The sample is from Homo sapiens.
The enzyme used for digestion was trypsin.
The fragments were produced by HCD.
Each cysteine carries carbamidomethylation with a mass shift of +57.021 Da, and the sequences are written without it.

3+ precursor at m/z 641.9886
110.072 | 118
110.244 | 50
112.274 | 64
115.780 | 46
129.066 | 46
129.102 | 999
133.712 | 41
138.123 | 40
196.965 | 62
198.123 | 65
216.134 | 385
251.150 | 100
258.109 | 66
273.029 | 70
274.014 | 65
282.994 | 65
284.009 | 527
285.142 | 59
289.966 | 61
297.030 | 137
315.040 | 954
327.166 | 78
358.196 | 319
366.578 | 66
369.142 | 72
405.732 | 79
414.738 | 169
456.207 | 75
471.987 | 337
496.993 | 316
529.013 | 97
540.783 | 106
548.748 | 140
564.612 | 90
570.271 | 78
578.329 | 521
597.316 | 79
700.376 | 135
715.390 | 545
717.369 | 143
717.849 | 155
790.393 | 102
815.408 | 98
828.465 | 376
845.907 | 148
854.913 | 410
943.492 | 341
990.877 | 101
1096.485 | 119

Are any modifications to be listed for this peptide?
No, none to report.

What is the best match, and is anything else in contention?
SKEEQELHDIHSTRSK
Conf.: firm, 99%
Lower-ranked matches: none

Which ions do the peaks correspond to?
mz,ion
129.102,y1-18
715.390,y6
578.329,y5
854.913,y14(2+)
216.134,b2
828.465,y7
943.492,y8
358.196,y6(2+)
414.738,y7(2+)
845.907,b14(2+)
717.369,y12-17(2+)
548.748,b9(2+)
1096.485,b9
110.072,imm(H)
540.783,y9(2+)
790.393,y13(2+)
251.150,int(LH)
405.732,y7-18(2+)
597.316,y10(2+)
327.166,b3-18
456.207,b4-18
258.109,int(EQ)
198.123,b2-18

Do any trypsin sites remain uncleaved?
Yes: after K2 and R14 (2 in all).